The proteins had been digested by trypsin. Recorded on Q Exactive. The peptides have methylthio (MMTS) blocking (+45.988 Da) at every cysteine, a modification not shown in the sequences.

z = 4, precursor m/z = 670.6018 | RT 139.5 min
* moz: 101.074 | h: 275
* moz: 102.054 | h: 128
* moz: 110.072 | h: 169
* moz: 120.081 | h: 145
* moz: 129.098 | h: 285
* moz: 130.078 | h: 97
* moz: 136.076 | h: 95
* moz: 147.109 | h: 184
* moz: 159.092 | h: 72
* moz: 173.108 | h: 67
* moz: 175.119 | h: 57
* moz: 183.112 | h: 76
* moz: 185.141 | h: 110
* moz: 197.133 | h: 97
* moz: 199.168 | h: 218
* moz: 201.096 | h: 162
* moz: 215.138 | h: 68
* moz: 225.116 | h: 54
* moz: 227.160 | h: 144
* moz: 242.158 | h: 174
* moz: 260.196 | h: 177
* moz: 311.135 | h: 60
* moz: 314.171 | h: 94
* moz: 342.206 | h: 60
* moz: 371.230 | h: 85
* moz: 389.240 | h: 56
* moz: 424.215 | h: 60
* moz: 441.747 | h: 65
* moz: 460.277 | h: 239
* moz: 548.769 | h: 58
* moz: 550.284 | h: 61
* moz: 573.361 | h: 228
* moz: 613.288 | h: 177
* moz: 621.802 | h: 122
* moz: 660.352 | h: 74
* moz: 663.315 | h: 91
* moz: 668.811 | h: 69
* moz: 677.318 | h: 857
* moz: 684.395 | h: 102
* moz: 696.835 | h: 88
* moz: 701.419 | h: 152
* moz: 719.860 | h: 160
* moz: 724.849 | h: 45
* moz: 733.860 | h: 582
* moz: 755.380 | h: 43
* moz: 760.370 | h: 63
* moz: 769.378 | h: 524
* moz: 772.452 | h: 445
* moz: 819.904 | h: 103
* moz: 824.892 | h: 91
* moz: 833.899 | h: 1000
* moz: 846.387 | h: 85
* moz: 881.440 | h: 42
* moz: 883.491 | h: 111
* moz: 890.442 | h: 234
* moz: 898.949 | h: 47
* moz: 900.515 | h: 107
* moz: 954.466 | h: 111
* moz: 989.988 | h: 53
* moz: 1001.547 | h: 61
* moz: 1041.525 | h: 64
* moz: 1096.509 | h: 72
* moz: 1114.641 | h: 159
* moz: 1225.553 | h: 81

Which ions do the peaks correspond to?
260.196 -> y2 +LK, 389.240 -> y3 +E, 460.277 -> y4 +A, 573.361 -> y5 +I, 701.419 -> y6 +Q, 772.452 -> y7 +A, 900.515 -> y8 +Q, 371.230 -> b3 +KLE, 846.387 -> b8, 548.769 -> b10²⁺ +LH, 613.288 -> b11²⁺ +E, 677.318 -> b12²⁺ +Q, 733.860 -> b13²⁺ +I, 769.378 -> b14²⁺ +A, 833.899 -> b15²⁺ +E, 890.442 -> b16²⁺ +L, 954.466 -> b17²⁺ +Q, 989.988 -> b18²⁺ +A, 684.395 -> y6-NH3, 342.206 -> y6-H2O²⁺, 883.491 -> y8-NH3, 668.811 -> b12-NH3²⁺, 724.849 -> b13-H2O²⁺, 760.370 -> b14-H2O²⁺, 824.892 -> b15-H2O²⁺, 881.440 -> b16-H2O²⁺, 314.171 -> internal-IAE, 102.054 -> imm E, 110.072 -> imm H

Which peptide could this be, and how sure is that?
KLEGESSDLHEQIAELQAQIAELK - secure

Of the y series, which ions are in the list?
y2, y3, y4, y5, y6, y7 and y8.

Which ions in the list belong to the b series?
b3, b8, b10, b11, b12, b13, b14, b15, b16, b17 and b18.

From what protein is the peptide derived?
Myosin-11 (MYH11, P10587), residues 1065 to 1088.